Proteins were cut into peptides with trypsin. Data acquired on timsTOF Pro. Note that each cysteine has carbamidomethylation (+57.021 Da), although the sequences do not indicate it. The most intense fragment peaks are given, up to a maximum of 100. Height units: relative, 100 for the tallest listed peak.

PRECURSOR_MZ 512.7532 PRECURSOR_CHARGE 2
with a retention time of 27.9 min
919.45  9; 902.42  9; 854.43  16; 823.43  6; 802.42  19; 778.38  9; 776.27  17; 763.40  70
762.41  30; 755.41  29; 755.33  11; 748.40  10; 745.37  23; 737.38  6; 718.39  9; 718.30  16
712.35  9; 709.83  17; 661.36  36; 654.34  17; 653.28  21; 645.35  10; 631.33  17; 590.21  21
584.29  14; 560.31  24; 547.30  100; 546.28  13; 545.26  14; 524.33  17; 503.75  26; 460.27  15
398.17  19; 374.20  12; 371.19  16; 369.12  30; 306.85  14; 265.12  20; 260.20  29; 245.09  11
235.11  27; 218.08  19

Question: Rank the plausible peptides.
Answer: DFTNSEALK (prob. 99%)

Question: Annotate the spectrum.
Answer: 260.20 [y2], 460.27 [y4], 547.30 [y5], 661.36 [y6], 762.41 [y7], 745.37 [y7-NH3], 245.09 [b2-H2O], 235.11 [a2], 503.75 [parent-H2O++]

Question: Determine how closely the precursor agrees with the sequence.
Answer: Against the calculated m/z of 512.7509, the error is +4.4 ppm.

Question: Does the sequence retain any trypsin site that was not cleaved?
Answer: The peptide contains none.